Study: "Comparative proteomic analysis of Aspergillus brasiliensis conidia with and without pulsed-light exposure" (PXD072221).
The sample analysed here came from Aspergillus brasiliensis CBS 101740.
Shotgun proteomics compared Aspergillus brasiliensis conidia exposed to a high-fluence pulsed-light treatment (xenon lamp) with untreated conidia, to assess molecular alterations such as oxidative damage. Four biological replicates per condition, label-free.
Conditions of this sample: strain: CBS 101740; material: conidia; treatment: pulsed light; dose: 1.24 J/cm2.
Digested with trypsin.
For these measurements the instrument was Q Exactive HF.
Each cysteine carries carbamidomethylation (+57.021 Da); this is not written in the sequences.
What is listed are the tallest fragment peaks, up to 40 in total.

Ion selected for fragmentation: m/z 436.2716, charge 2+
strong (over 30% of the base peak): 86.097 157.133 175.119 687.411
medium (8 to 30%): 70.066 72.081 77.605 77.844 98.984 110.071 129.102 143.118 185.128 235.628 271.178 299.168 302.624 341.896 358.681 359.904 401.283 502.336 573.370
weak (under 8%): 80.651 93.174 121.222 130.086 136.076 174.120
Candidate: ALNATIIR (0.99)
Chemical formula: C38H70N12O11
Monoisotopic mass: 870.5287 Da
Cleavages seen: 5 of 7
Neutral mass: 870.529 Da
Stretches of unproven order: A1-L2
Marked peaks: [(175.119, "y1"), (401.283, "y3"), (502.336, "y4"), (573.370, "y5"), (687.411, "y6"), (185.128, "b2"), (299.168, "b3"), (157.133, "a2"), (271.178, "a3"), (86.097, "L/I immonium")]